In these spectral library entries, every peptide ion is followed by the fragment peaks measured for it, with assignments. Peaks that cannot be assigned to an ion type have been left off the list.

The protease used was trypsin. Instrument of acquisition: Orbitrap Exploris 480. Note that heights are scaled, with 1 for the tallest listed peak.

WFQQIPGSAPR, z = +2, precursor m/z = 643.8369
1100.586,0.11 = y(10)
953.517,0.30 = y(9)
936.500,0.07 = y(9)-NH3
825.456,0.25 = y(8)
697.401,0.19 = y(7)
680.380,0.03 = y(7)-NH3
590.276,0.04 = b(4)
584.315,1.00 = y(6)
573.250,0.06 = b(4)-NH3
567.295,0.06 = y(6)-NH3
487.267,0.04 = y(5)
468.251,0.12 = y(9)-H2O(2+)
462.214,0.07 = b(3)
445.190,0.04 = b(3)-NH3
404.193,0.06 = int. FQQ
334.154,0.09 = b(2)
306.160,0.21 = a(2)
292.661,0.06 = y(6)(2+)
276.136,0.04 = int. FQ
272.172,0.05 = y(2)
257.124,0.09 = int. QQ
255.146,0.06 = y(2)-NH3
175.119,0.16 = y(1)
159.092,0.16 = Imm-W
120.081,0.15 = Imm-F
112.087,0.03 = Imm-R-NH3
101.071,0.15 = Imm-Q
Confidence: 0.99